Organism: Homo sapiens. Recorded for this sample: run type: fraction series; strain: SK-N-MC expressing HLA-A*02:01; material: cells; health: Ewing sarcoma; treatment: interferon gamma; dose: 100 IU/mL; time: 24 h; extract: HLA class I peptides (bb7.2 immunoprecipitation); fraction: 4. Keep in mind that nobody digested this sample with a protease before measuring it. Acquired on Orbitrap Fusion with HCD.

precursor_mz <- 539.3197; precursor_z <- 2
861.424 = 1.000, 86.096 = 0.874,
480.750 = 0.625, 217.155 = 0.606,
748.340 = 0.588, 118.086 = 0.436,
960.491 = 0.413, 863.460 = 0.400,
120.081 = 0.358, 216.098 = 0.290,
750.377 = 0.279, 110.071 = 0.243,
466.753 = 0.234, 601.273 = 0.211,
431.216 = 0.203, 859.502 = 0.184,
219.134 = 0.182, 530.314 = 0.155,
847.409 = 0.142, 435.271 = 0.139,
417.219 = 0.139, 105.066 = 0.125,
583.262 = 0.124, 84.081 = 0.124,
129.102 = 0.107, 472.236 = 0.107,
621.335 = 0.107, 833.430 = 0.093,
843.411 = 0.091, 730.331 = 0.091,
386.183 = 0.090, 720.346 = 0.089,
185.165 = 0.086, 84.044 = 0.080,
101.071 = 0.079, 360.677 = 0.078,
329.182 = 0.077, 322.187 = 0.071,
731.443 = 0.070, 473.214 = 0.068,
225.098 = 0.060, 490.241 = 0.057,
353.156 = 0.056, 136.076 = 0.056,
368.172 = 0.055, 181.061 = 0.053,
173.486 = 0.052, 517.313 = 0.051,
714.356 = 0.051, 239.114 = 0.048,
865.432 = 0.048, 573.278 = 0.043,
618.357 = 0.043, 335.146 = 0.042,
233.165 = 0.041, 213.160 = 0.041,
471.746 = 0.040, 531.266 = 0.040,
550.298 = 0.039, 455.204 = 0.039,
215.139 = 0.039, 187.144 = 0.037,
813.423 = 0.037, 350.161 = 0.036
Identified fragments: 86.10 = imm(L/I) | 118.09 = y1 | 120.08 = imm(F) | 859.50 = b7 | 219.13 = y2 | 530.31 = parent-H2O++ | 84.08 = imm(K-NH3) | 84.04 = imm(Q-NH3) | 101.07 = imm(Q) | 329.18 = y3-H2O | 731.44 = b6 | 517.31 = b4 | 618.36 = b5
Candidate: KQLFTLQTV (prob. 0.99)
Mods: none
Elemental formula: C50H84N12O14
Mass error: +1.7 ppm
Matched intensity: 26%
Organism: Homo sapiens
Order not shown by the fragments: K1-F4
Likely interfering peptide: SQIEADFRL/2 at m/z 539.78, with 216.10 = b2 | 435.27 = y3 | 550.30 = y4 | 621.34 = y5 | 750.38 = y6 | 863.46 = y7